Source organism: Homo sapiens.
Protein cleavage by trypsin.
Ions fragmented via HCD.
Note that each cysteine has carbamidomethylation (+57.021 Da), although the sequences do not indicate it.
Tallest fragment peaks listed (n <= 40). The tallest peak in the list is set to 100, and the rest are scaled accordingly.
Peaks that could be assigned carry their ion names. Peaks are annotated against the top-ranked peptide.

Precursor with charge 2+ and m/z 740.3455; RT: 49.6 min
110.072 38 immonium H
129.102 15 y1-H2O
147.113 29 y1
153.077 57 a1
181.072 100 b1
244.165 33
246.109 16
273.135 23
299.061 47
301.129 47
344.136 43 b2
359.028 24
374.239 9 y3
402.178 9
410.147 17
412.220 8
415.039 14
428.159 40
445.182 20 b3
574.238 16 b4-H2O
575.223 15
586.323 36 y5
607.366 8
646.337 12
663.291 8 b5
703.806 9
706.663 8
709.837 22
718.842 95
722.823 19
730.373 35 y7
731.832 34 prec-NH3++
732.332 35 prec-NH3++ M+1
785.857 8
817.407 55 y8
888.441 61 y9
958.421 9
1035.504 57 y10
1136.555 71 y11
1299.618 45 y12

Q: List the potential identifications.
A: [Carbamyl]-HYTFASGSPDNIK, probability 99%

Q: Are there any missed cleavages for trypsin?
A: There are none.

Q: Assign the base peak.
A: m/z 181.072 corresponds to b1, i.e. the first residue (H), charge 1+.

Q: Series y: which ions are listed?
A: y1, y3, y5, y7, y8, y9, y10, y11 and y12.

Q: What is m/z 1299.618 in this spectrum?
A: m/z 1299.618 is assigned as y12, that is, the last 12 residues (YTFASGSPDNIK), charge 1+.